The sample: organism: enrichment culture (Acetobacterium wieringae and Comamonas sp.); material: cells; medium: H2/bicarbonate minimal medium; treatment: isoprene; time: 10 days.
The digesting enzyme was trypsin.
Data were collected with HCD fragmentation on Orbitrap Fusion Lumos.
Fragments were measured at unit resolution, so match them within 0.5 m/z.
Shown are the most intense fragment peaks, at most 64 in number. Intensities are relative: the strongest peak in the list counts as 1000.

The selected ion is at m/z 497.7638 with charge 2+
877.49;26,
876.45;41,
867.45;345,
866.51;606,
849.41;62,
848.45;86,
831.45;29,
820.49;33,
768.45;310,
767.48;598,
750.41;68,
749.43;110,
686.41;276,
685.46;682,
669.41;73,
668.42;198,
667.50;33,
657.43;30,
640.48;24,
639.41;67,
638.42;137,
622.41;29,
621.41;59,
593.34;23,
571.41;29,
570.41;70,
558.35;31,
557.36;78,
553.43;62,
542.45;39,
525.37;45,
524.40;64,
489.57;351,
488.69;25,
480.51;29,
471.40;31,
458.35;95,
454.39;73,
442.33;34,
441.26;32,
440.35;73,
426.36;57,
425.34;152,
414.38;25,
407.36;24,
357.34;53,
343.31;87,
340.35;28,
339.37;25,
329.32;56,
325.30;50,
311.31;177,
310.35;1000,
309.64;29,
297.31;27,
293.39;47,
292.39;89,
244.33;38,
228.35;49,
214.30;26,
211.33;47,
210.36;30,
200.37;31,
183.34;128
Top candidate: KVENVDYK
Posterior probability: 0.99
Molecular formula: C44H71N11O15
Precursor mass error: -0.1 ppm
Bonds covered: 7 of 7
Stretches of unproven order: none
Assigned peaks:
200.37  a2
211.33  b2-17
228.35  b2
292.39  y2-18
310.35  y2
329.32  a3
339.37  b3-18
340.35  b3-17
343.31  b6^2
357.34  b3
407.36  y3-18
425.34  y3
426.36  y3+i
454.39  b4-17
471.40  b4
524.40  y4
542.45  a5
553.43  b5-17
570.41  b5
571.41  b5+i
621.41  y5-17
622.41  y5-17+i
638.42  y5
639.41  y5+i
657.43  a6
667.50  b6-18
668.42  b6-17
669.41  b6-17+i
685.46  b6
686.41  b6+i
749.43  y6-18
767.48  y6
768.45  y6+i
820.49  a7
831.45  b7-17
848.45  b7
866.51  y7
867.45  y7+i